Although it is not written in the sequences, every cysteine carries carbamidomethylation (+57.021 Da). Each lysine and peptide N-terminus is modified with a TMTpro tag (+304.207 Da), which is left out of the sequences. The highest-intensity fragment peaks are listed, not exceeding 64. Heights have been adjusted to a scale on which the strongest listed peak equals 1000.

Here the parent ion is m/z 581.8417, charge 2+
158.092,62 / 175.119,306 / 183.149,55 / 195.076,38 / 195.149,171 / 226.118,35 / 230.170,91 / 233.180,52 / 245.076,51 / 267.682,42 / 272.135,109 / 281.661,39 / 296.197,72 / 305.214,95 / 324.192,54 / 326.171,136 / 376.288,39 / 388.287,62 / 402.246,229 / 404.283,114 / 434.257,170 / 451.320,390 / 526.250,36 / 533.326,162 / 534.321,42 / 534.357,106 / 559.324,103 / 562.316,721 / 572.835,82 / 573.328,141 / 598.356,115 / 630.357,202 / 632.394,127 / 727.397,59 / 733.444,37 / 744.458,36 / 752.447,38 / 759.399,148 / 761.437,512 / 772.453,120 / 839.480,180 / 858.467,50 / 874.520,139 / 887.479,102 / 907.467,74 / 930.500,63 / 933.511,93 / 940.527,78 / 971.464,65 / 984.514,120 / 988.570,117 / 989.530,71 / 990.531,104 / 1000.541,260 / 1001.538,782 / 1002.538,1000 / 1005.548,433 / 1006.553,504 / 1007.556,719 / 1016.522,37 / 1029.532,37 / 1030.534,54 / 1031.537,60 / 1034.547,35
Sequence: VEVEINR (0.99)
Molecular formula: C44[13C]7H88N12[15N]2O16
Share of listed intensity explained: 25%
Backbone bonds with an ion: 6 of 6
Neutral mass: 1161.669 Da
Stretches of unproven order: none
Annotated peaks: 158.09: y1-NH3 | 175.12: y1 | 272.14: y2-NH3 | 305.21: cleaved tag | 376.29: a1 | 402.25: y3 | 404.28: b1 | 533.33: b2 | 572.84: prec-H2O++ | 573.33: prec-NH3++ | 630.36: y5 | 632.39: b3 | 733.44: a4 | 759.40: y6 | 761.44: b4 | 874.52: b5 | 988.57: b6

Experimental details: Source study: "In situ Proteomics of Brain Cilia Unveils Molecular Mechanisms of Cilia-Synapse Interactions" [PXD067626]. The sample is from Mus musculus. Cleavage enzyme: trypsin. Tandem mass spectra were obtained by HCD.